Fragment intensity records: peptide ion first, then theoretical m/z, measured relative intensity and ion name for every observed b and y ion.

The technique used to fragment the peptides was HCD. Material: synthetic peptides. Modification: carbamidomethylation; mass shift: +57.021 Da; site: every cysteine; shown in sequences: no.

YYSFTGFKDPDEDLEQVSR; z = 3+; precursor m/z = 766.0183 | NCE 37
pk 175.119 17 (y1)
pk 262.151 11 (y2)
pk 327.134 21 (b2)
pk 361.219 10 (y3)
pk 414.166 7 (b3)
pk 489.278 27 (y4)
pk 594.281 6 (y10++)
pk 618.321 24 (y5)
pk 715.842 5 (y12++)
pk 731.405 34 (y6)
pk 846.432 21 (y7)
pk 868.410 5 (y15++)
pk 975.474 22 (y8)
pk 985.461 4 (y17++)
pk 1090.501 8 (y9)
pk 1187.554 100 (y10)
pk 1302.581 25 (y11)
pk 1430.676 8 (y12)

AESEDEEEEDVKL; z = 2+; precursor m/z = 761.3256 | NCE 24
pk 132.102 3 (y1)
pk 201.087 98 (b2)
pk 260.197 100 (y2)
pk 288.119 22 (b3)
pk 359.265 26 (y3)
pk 417.162 11 (b4)
pk 474.292 23 (y4)
pk 532.189 12 (b5)
pk 553.248 1 (y9++)
pk 603.335 19 (y5)
pk 617.770 2 (y10++)
pk 661.286 34 (y11++)
pk 695.778 3 (b12++)
pk 725.807 6 (y12++)
pk 732.377 26 (y6)
pk 790.274 8 (b7)
pk 861.420 25 (y7)
pk 919.316 6 (b8)
pk 990.463 22 (y8)
pk 1048.359 7 (b9)
pk 1105.490 52 (y9)
pk 1163.386 16 (b10)
pk 1234.532 20 (y10)
pk 1262.454 23 (b11)
pk 1321.564 85 (y11)
pk 1450.607 1 (y12)

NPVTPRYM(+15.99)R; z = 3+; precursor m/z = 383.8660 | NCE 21
pk 175.119 1 (y1)
pk 212.103 7 (b2)
pk 243.112 1 (y3++)
pk 311.171 4 (b3)
pk 321.163 4 (y4++)
pk 322.154 1 (y2)
pk 369.689 100 (y5++)
pk 420.213 63 (y6++)
pk 469.747 87 (y7++)
pk 485.218 2 (y3)
pk 509.272 1 (b5)
pk 518.274 71 (y8++)

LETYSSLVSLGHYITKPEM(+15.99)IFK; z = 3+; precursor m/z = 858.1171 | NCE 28
pk 147.113 9 (y1)
pk 243.134 59 (b2)
pk 294.181 6 (y2)
pk 344.182 15 (b3)
pk 711.876 12 (y11++)
pk 740.387 13 (y12++)
pk 780.396 17 (y6)
pk 840.445 40 (y14++)
pk 889.979 54 (y15++)
pk 946.521 28 (y16++)
pk 990.037 38 (y17++)
pk 1009.539 10 (y8)
pk 1033.553 74 (y18++)
pk 1115.085 36 (y19++)
pk 1165.609 100 (y20++)
pk 1230.130 21 (y21++)

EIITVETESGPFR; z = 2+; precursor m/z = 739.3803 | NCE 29
pk 175.119 6 (y1)
pk 243.134 100 (b2)
pk 322.187 1 (y2)
pk 356.218 22 (b3)
pk 397.196 1 (y7++)
pk 419.240 10 (y3)
pk 457.266 17 (b4)
pk 461.717 1 (y8++)
pk 476.262 22 (y4)
pk 511.251 2 (y9++)
pk 556.334 4 (b5)
pk 561.775 3 (y10++)
pk 563.294 30 (y5)
pk 618.317 5 (y11++)
pk 685.377 2 (b6)
pk 692.336 19 (y6)
pk 786.424 1 (b7)
pk 793.384 44 (y7)
pk 915.467 1 (b8)
pk 922.427 98 (y8)
pk 1021.495 45 (y9)
pk 1122.543 74 (y10)
pk 1235.627 28 (y11)

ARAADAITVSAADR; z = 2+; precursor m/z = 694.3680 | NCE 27
pk 175.119 75 (y1)
pk 228.146 12 (b2)
pk 290.146 3 (y2)
pk 299.183 2 (b3)
pk 361.183 2 (y3)
pk 370.220 3 (b4)
pk 385.711 2 (b8++)
pk 432.220 3 (y4)
pk 478.762 1 (b10++)
pk 485.247 100 (b5)
pk 519.252 8 (y5)
pk 556.284 2 (b6)
pk 618.321 5 (y6)
pk 658.849 3 (y13++)
pk 669.368 9 (b7)
pk 719.368 19 (y7)
pk 770.416 5 (b8)
pk 832.452 7 (y8)
pk 869.484 6 (b9)
pk 903.489 70 (y9)
pk 956.516 4 (b10)
pk 1018.516 9 (y10)
pk 1089.553 5 (y11)
pk 1098.590 3 (b12)
pk 1160.591 17 (y12)
pk 1213.617 40 (b13)

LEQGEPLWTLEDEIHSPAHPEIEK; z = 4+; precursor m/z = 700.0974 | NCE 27
pk 147.113 5 (y1)
pk 243.134 48 (b2)
pk 276.155 2 (y2)
pk 308.171 2 (y5++)
pk 371.193 15 (b3)
pk 389.239 2 (y3)
pk 428.214 5 (b4)
pk 460.745 2 (y8++)
pk 501.248 1 (y13+++)
pk 504.261 6 (y9++)
pk 544.262 4 (y14+++)
pk 557.257 22 (b5)
pk 572.791 9 (y10++)
pk 581.956 8 (y15+++)
pk 615.335 18 (y5)
pk 615.639 15 (y16+++)
pk 629.333 7 (y11++)
pk 654.309 6 (b6)
pk 677.665 16 (y17+++)
pk 693.854 9 (y12++)
pk 715.360 4 (y18+++)
pk 747.711 100 (y19+++)
pk 751.368 22 (y13++)
pk 767.393 20 (b7)
pk 790.725 2 (y20+++)
pk 809.732 6 (y21+++)
pk 815.889 42 (y14++)
pk 841.411 6 (b22+++)
pk 852.419 11 (y22+++)
pk 872.431 38 (y15++)
pk 895.433 2 (y23+++)
pk 920.484 15 (y8)
pk 922.955 62 (y16++)
pk 953.473 5 (b8)
pk 1007.516 14 (y9)
pk 1015.995 46 (y17++)
pk 1054.520 4 (b9)
pk 1072.537 6 (y18++)
pk 1121.063 23 (y19++)
pk 1144.575 4 (y10)
pk 1185.584 2 (y20++)
pk 1214.095 2 (y21++)
pk 1386.701 1 (y12)

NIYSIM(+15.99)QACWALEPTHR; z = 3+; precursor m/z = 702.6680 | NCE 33
pk 175.119 22 (y1)
pk 228.134 34 (b2)
pk 255.643 5 (y4++)
pk 312.178 7 (y2)
pk 391.198 9 (b3)
pk 413.226 2 (y3)
pk 510.278 100 (y4)
pk 639.321 40 (y5)
pk 738.349 2 (b6)
pk 752.405 36 (y6)
pk 758.345 7 (y12++)
pk 823.442 39 (y7)
pk 939.935 5 (y15++)
pk 1009.521 26 (y8)
pk 1169.552 27 (y9)
pk 1240.589 19 (y10)
pk 1368.648 7 (y11)

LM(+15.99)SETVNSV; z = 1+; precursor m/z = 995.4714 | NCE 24
pk 261.127 11 (b2)
pk 319.161 7 (y3)
pk 348.159 4 (b3)
pk 418.230 3 (y4)
pk 477.201 25 (b4)
pk 519.277 21 (y5)
pk 578.249 30 (b5)
pk 648.320 7 (y6)
pk 677.317 100 (b6)
pk 735.352 30 (y7)
pk 791.360 53 (b7)
pk 878.392 49 (b8)
pk 882.387 4 (y8)

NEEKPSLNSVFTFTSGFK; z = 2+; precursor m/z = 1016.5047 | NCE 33
pk 147.113 9 (y1)
pk 244.093 100 (b2)
pk 294.181 10 (y2)
pk 351.203 12 (y3)
pk 373.135 68 (b3)
pk 438.235 20 (y4)
pk 500.241 3 (b9++)
pk 501.230 3 (b4)
pk 539.282 19 (y5)
pk 686.351 18 (y6)
pk 766.393 12 (y14++)
pk 787.398 27 (y7)
pk 798.399 8 (b7)
pk 830.441 25 (y15++)
pk 894.962 2 (y16++)
pk 934.467 40 (y8)
pk 959.483 3 (y17++)
pk 999.474 4 (b9)
pk 1033.535 8 (y9)
pk 1098.543 3 (b10)
pk 1120.567 16 (y10)
pk 1234.610 20 (y11)
pk 1347.694 4 (y12)
pk 1434.726 11 (y13)
pk 1531.779 80 (y14)

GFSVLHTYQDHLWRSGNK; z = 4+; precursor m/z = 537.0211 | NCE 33
pk 131.081 3 (y2++)
pk 147.113 34 (y1)
pk 205.097 38 (b2)
pk 261.156 4 (y2)
pk 292.129 17 (b3)
pk 405.209 4 (y4)
pk 430.741 4 (y7++)
pk 499.270 48 (y8++)
pk 547.934 60 (y13+++)
pk 556.783 6 (y9++)
pk 585.629 40 (y14+++)
pk 618.652 18 (y15+++)
pk 647.662 89 (y16+++)
pk 702.344 25 (y11++)
pk 747.390 52 (y6)
pk 752.868 100 (y12++)
pk 821.398 66 (y13++)
pk 860.474 35 (y7)
pk 877.940 22 (y14++)
pk 997.533 12 (y8)